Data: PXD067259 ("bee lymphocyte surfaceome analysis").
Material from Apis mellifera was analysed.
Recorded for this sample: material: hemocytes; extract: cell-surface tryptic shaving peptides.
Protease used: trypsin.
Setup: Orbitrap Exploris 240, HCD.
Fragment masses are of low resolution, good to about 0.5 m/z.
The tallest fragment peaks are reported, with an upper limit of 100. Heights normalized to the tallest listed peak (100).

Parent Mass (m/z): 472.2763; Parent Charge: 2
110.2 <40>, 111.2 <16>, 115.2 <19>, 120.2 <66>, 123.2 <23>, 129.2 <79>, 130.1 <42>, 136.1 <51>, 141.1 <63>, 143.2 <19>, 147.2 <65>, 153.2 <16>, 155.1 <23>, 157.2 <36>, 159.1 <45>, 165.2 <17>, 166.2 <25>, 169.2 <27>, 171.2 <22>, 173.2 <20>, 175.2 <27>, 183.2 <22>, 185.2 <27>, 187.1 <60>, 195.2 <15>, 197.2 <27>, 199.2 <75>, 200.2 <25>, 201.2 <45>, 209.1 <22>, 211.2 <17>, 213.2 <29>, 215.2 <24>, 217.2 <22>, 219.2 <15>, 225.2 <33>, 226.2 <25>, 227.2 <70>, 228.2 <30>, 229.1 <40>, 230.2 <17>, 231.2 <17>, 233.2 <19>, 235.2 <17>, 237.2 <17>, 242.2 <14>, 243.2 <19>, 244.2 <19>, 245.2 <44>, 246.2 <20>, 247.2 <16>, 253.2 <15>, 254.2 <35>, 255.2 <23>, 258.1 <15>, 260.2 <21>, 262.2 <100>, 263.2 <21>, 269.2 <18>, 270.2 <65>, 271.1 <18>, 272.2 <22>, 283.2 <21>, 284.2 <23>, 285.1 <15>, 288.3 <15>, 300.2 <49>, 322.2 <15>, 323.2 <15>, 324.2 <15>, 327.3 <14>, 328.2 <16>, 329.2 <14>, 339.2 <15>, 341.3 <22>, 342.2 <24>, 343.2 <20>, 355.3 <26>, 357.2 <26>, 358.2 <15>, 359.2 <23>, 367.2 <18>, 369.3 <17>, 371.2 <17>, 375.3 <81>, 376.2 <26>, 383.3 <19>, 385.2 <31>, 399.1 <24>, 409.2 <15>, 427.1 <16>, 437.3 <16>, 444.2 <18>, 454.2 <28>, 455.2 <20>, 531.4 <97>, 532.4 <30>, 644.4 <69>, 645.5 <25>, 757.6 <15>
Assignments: 147.2 y1 +K; 262.2 y2 +D; 375.3 y3 +L; 531.4 y5 +GV; 644.4 y6 +L; 757.6 y7 +I; 187.1 b2 +AD; 300.2 b3 +I; 129.2 y1-18; 357.2 y3-18; 159.1 a2; 272.2 a3; 376.2 y3 M+1; 532.4 y5 M+1; 645.5 y6 M+1
What it could be:
1. ADILGVLDK [confident, 99%]
Monoisotopic mass: 942.5386 Da
Precursor error: -0.6 ppm
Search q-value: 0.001
Protein match: 14-3-3 protein epsilon (408951, A0A7M7GMY7)
Peptide ends: one end was not made by the enzyme